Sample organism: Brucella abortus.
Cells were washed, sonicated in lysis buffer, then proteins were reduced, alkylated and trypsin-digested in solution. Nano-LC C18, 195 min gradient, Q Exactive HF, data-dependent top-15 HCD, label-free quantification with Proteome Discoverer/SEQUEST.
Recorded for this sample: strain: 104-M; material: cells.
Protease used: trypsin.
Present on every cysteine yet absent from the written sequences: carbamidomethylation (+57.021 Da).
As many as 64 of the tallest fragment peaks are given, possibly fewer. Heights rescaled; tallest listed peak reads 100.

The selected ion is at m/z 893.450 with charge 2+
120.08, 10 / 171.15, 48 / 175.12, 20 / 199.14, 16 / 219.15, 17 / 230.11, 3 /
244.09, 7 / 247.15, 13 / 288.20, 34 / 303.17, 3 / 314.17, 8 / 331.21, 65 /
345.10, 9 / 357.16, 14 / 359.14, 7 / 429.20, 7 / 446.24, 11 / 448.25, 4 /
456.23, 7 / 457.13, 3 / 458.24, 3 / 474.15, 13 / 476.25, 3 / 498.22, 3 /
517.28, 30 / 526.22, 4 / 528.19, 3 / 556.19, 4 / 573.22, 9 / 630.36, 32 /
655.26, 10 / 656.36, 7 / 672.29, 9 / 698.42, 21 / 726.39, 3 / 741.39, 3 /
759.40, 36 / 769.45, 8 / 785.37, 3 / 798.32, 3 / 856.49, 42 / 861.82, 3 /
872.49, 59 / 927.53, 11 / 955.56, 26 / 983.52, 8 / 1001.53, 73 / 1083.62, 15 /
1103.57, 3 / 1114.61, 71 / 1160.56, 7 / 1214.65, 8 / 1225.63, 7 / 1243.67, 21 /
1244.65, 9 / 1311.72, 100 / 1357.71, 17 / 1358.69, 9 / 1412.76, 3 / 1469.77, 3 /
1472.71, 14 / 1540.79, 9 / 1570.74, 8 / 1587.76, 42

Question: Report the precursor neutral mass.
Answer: 1784.885 Da. Working: subtract the proton mass 1.00728 from the m/z, then multiply by 2.

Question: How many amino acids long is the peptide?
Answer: Number of residues: 16.

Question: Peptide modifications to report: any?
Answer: No, nothing to report.

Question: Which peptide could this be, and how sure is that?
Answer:
- VVDDNELELEIADGVR 99%

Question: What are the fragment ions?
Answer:
  171.15 a2
  175.12 y1
  199.14 b2
  244.09 int NE
  314.17 b3
  331.21 y3
  345.10 int DDN
  429.20 b4
  446.24 y4
  474.15 int DDNE
  517.28 y5
  526.22 b5-17
  630.36 y6
  655.26 b6-17
  672.29 b6
  741.39 y7-18
  759.40 y7
  785.37 b7
  872.49 y8
  983.52 y9-18
  1001.53 y9
  1114.61 y10
  1243.67 y11
  1357.71 y12
  1472.71 y13
  1570.74 y14-17
  1587.76 y14
Likely also present: FVAGTPMQVSAPVVDLR (2+, m/z 893.98): b2 247.15, y2 288.20, b5 476.25, y6 698.42, y7 769.45, y8 856.49, y9 955.56, y10 1083.62, y12 1311.72, y13 1412.76